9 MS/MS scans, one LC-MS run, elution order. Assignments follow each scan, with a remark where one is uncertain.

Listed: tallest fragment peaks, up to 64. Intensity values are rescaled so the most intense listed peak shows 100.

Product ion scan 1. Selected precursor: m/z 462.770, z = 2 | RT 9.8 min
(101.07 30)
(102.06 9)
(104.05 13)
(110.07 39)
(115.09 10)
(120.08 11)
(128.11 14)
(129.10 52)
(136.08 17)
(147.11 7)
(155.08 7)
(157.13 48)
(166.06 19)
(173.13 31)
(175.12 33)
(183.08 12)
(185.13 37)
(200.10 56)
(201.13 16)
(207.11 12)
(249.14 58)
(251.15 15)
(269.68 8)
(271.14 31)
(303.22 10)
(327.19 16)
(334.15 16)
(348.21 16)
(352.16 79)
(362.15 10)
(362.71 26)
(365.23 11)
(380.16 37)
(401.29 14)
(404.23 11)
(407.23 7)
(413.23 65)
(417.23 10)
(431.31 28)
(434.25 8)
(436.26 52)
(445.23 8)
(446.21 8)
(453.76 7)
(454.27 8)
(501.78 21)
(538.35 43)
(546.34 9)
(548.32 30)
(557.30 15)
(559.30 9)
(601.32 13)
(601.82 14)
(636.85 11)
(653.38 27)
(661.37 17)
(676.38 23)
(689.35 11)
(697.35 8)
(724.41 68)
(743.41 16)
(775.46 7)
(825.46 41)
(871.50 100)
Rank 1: VTADHLIR
Confidence in the match: almost certain
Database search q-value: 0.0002 | From protein: Ribonucleoside-diphosphate reductase (DEACI_0682, A0A8S0VVS0) | Position in protein: 345-352 | Organism: Acididesulfobacillus acetoxydans | Precursor neutral mass: 923.525 Da
Identified fragments:
175.12	y1
401.29	y3
538.35	y4
269.68	y4²⁺
653.38	y5
327.19	y5²⁺
724.41	y6
362.71	y6²⁺
825.46	y7
413.23	y7²⁺
201.13	b2
404.23	y7-H2O²⁺
173.13	a2
453.76	p-H2O²⁺
110.07	imm(H)

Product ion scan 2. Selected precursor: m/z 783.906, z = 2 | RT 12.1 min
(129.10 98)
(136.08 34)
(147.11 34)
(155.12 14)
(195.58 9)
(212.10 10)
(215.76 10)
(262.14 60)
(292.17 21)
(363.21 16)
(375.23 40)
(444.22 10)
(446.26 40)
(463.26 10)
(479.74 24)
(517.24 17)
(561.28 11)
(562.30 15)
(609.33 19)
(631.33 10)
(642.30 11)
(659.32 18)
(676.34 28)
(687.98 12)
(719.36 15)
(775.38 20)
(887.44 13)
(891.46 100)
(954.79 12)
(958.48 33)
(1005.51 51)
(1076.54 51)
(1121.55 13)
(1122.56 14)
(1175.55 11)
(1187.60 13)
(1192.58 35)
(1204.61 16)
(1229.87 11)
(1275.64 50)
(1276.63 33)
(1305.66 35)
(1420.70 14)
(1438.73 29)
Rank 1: KYAQANPNAYAIDK
Confidence in the match: almost certain
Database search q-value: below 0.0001 | From protein: Dihydroprymidine dehydrogenase domain II, 4Fe-4S cluster (DEACI_4127, A0A8S0WRH5) | Position in protein: 145-158 | Organism: Acididesulfobacillus acetoxydans | Precursor neutral mass: 1565.797 Da
Identified fragments:
147.11	y1
262.14	y2
375.23	y3
446.26	y4
609.33	y5
891.46	y8
1005.51	y9
1076.54	y10
1204.61	y11
1275.64	y12
1438.73	y13
292.17	b2
363.21	b3
562.30	b5
676.34	b6
887.44	b8
444.22	b8²⁺
958.48	b9
479.74	b9²⁺
1121.55	b10
561.28	b10²⁺
1192.58	b11
1305.66	b12
1420.70	b13
129.10	y1-H2O
659.32	b6-NH3
1175.55	b11-NH3
775.38	p-NH3²⁺
212.10	internal-NP
517.24	internal-PNAYA
136.08	imm(Y)
1122.56	b10 iso1

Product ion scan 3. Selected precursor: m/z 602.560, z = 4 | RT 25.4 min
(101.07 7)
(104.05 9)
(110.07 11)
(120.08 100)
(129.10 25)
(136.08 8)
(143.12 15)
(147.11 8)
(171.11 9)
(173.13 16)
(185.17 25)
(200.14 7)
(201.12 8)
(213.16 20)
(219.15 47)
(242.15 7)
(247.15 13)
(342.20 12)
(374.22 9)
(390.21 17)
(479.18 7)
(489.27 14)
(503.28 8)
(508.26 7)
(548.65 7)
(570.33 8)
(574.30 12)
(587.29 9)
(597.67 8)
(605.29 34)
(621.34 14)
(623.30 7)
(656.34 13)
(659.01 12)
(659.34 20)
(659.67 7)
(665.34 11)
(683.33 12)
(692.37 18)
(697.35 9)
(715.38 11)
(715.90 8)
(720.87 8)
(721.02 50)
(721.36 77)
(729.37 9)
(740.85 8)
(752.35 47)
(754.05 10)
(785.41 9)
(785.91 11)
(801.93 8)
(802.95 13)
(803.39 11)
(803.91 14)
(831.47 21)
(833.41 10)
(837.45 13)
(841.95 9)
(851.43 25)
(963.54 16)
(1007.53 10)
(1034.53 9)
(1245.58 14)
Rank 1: IVDTTLRDGEQTAGVVFSNQEK
Confidence in the match: highly likely
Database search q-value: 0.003 | From protein: 2-isopropylmalate synthase 2 (DEACI_2848, A0A8S0VXX2) | Position in protein: 41-62 | Organism: Acididesulfobacillus acetoxydans | Precursor neutral mass: 2406.211 Da
Identified fragments:
147.11	y1
605.29	y5
752.35	y6
851.43	y7
1007.53	y9
213.16	b2
665.34	b12²⁺
729.37	b14²⁺
129.10	y1-H2O
587.29	y5-H2O
833.41	y7-H2O
656.34	b12-H2O²⁺
720.87	b14-NH3²⁺
185.17	a2
101.07	imm(Q)
120.08	imm(F)

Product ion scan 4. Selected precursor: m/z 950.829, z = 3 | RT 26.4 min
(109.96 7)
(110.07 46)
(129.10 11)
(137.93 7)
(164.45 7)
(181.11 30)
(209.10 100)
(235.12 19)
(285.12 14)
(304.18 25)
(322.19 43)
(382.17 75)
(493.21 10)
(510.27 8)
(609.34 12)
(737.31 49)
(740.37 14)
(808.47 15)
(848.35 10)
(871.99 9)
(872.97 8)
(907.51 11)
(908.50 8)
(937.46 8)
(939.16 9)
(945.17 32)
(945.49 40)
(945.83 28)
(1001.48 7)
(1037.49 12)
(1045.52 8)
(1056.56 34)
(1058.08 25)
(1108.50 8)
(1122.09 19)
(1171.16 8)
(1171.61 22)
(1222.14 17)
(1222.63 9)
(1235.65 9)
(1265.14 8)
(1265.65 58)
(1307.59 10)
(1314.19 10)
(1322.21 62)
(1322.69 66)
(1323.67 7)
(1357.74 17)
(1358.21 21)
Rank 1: HAISTVMPIRPINLAQATAQPEEPHE
Confidence in the match: highly likely
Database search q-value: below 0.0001 | From protein: RNA-binding protein Hfq (hfq, A0A8S0W3S0) | Position in protein: 59-84 | Organism: Acididesulfobacillus acetoxydans | Precursor neutral mass: 2849.465 Da
Identified fragments:
285.12	y2
382.17	y3
737.31	y6
1108.50	y10
1307.59	y12
1265.14	y23²⁺
209.10	b2
322.19	b3
510.27	b5
609.34	b6
740.37	b7
871.99	b16²⁺
907.51	b17²⁺
493.21	y4-H2O
848.35	y7-NH3
304.18	b3-H2O
181.11	a2
235.12	internal-PH
110.07	imm(H)

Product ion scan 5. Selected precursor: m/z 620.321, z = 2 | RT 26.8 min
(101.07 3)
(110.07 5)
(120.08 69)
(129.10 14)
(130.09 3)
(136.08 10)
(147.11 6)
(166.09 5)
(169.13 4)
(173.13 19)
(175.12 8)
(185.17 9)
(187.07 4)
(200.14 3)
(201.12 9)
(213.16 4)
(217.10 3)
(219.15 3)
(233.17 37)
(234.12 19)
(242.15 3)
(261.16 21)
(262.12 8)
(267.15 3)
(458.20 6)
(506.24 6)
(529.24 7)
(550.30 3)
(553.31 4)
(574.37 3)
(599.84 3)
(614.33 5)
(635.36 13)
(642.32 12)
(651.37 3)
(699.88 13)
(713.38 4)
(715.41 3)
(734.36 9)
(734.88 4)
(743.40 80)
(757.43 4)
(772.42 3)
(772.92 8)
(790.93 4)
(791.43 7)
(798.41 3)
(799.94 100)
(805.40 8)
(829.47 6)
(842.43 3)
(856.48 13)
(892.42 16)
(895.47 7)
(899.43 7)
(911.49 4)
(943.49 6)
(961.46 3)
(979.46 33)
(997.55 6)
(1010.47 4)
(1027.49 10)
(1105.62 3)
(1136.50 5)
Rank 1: LVQGERDLYF
Confidence in the match: highly likely
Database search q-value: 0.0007 | From protein: 2-iminoacetate synthase (DEACI_0836, A0A8S0WLT5) | Position in protein: 504-513 | Organism: Acididesulfobacillus acetoxydans | Precursor neutral mass: 1238.627 Da
Identified fragments:
166.09	y1
899.43	y7
1027.49	y8
213.16	b2
798.41	b7
911.49	b8
1010.47	y8-NH3
185.17	a2
101.07	imm(Q)
120.08	imm(F)
136.08	imm(Y)
Apparently also in the isolation window: NFSSALDAMER [z=2] - y1 175.12, b2 262.12, y4 506.24, y6 734.36, y8 892.42, y9 979.46

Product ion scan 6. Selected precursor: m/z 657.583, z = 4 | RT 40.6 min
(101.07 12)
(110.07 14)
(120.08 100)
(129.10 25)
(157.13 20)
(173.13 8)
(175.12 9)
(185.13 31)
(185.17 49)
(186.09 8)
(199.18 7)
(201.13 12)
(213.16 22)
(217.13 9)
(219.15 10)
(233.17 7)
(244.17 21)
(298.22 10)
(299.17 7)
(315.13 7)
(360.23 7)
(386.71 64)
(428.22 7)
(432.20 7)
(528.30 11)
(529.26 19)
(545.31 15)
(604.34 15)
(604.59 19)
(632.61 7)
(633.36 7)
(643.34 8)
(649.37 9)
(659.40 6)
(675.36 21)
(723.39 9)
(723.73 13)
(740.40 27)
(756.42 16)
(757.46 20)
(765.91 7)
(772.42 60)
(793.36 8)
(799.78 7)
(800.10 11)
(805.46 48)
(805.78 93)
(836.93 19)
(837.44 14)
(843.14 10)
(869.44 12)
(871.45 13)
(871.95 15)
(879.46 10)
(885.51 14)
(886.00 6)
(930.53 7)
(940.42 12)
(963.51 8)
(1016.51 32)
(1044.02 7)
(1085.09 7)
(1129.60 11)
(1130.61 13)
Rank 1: LGQELDLFSLHDEGPGFPFFHPK
Confidence in the match: highly likely
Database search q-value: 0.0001 | From protein: Threonine--tRNA ligase (thrS, A0A8S0Y1T8) | Position in protein: 246-268 | Organism: Acididesulfobacillus acetoxydans | Precursor neutral mass: 2626.303 Da
Identified fragments:
244.17	y2
528.30	y4
675.36	y5
772.42	y6
386.71	y6²⁺
1044.02	y18²⁺
299.17	b3
428.22	b4
129.10	y1-H2O
315.13	internal-GQE
432.20	internal-FFH
529.26	internal-PFFH
101.07	imm(Q)
110.07	imm(H)
120.08	imm(F)
Apparently also in the isolation window: ALIFEPFFTTK [z=2] - b2 185.13, b3 298.22, y6 740.40, y8 1016.51, y9 1129.60

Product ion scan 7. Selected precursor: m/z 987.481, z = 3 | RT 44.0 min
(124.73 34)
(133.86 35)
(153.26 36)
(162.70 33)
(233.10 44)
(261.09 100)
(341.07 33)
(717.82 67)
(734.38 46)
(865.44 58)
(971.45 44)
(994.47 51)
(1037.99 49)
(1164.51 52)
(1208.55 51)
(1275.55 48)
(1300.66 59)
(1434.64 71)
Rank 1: MELEGLTIKPEAVDPEDVEMLEDMVK
Confidence in the match: about even
Precursor neutral mass: 2959.421 Da
Identified fragments:
734.38	y6
994.47	y8
1208.55	y10
1434.64	y12
717.82	y12²⁺
261.09	b2
233.10	a2

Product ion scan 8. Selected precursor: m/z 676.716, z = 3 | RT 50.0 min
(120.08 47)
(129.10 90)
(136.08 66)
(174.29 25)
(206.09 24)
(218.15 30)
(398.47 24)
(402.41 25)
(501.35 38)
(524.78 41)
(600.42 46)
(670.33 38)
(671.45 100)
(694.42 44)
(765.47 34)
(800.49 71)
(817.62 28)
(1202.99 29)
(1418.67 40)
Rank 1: KPLLGNAAEGNYEAVVALAK
Confidence in the match: highly likely
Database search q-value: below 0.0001 | From protein: CO dehydrogenase/acetyl-CoA synthase delta subunit, TIM barrel (DEACI_1303, A0A8S0VXF1) | Position in protein: 176-195 | Organism: Acididesulfobacillus acetoxydans | Precursor neutral mass: 2027.126 Da
Identified fragments:
218.15	y2
501.35	y5
600.42	y6
671.45	y7
800.49	y8
765.47	b8
129.10	y1-H2O
524.78	b11-NH3²⁺
136.08	imm(Y)

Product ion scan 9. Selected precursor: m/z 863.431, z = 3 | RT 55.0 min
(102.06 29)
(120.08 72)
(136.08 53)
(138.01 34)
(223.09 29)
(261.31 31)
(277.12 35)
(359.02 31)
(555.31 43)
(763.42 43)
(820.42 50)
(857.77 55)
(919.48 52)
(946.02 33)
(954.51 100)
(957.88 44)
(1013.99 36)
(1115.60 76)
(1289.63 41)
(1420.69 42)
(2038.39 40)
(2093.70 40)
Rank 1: GFFEPTVNYIMSSPVVAMVWEGK
Confidence in the match: about even
Precursor neutral mass: 2587.271 Da
Identified fragments:
919.48	y8
1115.60	y10
1289.63	y12
1420.69	y13
120.08	imm(F)
136.08	imm(Y)

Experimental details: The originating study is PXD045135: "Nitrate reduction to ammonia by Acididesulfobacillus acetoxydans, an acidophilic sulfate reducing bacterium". In terms of species, the sample is from Acididesulfobacillus acetoxydans. Protein cleavage by trypsin. Spectra from Orbitrap Exploris 480, fragmentation method HCD.